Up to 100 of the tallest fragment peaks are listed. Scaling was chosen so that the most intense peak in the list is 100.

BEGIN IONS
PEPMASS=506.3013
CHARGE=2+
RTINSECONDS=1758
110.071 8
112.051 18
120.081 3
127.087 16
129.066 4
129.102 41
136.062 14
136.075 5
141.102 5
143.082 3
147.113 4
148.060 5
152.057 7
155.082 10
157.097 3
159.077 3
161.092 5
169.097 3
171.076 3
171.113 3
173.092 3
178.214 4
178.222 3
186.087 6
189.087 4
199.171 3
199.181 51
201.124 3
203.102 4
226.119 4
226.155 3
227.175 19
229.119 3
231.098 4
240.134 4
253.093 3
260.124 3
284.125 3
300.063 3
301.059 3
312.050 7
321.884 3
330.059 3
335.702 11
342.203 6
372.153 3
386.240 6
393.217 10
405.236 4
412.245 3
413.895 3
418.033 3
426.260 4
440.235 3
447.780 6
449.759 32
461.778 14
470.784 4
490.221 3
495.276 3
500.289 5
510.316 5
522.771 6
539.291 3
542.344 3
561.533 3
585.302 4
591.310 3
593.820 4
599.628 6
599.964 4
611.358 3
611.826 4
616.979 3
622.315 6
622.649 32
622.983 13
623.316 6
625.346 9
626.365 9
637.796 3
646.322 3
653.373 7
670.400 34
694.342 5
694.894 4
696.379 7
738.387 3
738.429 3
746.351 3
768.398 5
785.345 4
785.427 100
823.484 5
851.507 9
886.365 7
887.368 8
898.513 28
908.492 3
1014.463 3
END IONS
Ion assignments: {"y_2 +AA": 161.092, "y_4 +PK": 386.240, "y_5 +R": 542.344, "y_6 +Q": 670.400, "y_6 2+": 335.702, "y_7 +D": 785.427, "y_7 2+": 393.217, "y_8 +L": 898.513, "y_8 2+": 449.759, "b_2 +LL": 227.175, "b_3 +D": 342.203, "b_5 +QR": 626.365, "b_7 +PK": 851.507, "b_7 2+": 426.260, "b_8 2+ +A": 461.778, "y_2-H2O": 143.082, "y_6-NH3": 653.373, "y_7-NH3": 768.398, "a_2": 199.181, "internal LD-CO": 201.124, "internal PK": 226.155, "internal LD": 229.119, "internal QRPK": 510.316}
What it could be:
1. LLDQRPKAA, 99%
Mods: none; Chemical formula: C44H78N14O13; Calculated monoisotopic mass: 1010.5873 Da; Error: +0.8 ppm; Order not fixed by the main ion series: P6-K7

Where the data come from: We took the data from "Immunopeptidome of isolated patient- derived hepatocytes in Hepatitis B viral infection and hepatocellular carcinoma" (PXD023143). Organism(s): Homo sapiens. The sample: extract: HLA-I bound peptides (immunoprecipitation). The peptides went into the measurement without being digested by a protease. Run on Orbitrap Fusion Lumos, fragmented with HCD.